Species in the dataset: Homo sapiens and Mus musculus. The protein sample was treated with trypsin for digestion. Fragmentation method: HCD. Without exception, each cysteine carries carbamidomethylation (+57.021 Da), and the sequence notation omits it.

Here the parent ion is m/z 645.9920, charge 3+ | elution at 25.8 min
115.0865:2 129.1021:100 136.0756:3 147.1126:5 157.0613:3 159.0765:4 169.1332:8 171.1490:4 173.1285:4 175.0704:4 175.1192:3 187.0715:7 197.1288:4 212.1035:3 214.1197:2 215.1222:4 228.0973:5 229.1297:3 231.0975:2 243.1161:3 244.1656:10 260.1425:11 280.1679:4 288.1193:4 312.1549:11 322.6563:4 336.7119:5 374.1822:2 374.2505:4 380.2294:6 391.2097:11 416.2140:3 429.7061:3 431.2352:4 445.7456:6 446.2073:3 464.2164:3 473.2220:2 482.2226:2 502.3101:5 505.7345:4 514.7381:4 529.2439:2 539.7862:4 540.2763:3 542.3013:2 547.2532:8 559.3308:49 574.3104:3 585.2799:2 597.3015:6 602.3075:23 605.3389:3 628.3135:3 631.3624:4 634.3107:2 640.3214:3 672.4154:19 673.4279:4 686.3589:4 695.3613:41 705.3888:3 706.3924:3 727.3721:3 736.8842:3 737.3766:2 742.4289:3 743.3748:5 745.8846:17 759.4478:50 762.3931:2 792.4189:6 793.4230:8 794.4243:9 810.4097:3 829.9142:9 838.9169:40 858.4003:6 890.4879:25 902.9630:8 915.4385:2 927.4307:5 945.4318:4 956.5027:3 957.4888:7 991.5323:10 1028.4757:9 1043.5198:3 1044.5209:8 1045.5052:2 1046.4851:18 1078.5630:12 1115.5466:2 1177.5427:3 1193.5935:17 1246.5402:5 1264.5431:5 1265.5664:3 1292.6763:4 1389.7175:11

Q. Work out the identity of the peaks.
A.
- y1-H2O, 129.1021
- y7, 759.4478
- y5, 559.3308
- y13(2+), 695.3613
- y16(2+), 838.9169
- y8, 890.4879
- y17(3+), 602.3075
- y6, 672.4154
- b10, 1046.4851
- y14(2+), 745.8846
- y11, 1193.5935
- y10, 1078.5630
- b2, 260.1425
- internal PVN(deam), 312.1549
- y13, 1389.7175
- y9, 991.5323
- y16-H2O(2+), 829.9142
- b10-H2O, 1028.4757
- y17(2+), 902.9630
- b5, 547.2532
- internal PV-CO, 169.1332
- internal GE, 187.0715
- y7(2+), 380.2294
- b8, 858.4003
- y11(2+), 597.3015
- y8(2+), 445.7456
- b7, 743.3748
- y1, 147.1126
- b12-H2O, 1246.5402
- y4, 502.3101
- y6(2+), 336.7119
- b9-H2O, 927.4307
- b12, 1264.5431
- y10(2+), 539.7862
- y13-H2O(2+), 686.3589
- internal GET, 288.1193
- b9, 945.4318
- y3, 374.2505
- b10-H2O(2+), 514.7381
- internal PV, 197.1288
- b6(2+), 322.6563
- internal GE-CO, 159.0765
- y5(2+), 280.1679
- y12, 1292.6763
- b9-H2O(2+), 464.2164
- y7-NH3, 742.4289
- b8(2+), 429.7061
- b2-NH3, 243.1161
- internal KGET, 416.2140
- y15(2+), 810.4097
- b4, 446.2073
- y14-H2O(2+), 736.8842
- p-NH3(3+), 640.3214
- y5-NH3, 542.3013
- internal ET, 231.0975
- b5-H2O, 529.2439
- y14-NH3(2+), 737.3766
- b9(2+), 473.2220

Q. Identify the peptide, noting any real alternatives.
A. MKGETPVN(deam)STMSIGQARK
ID confidence: 99%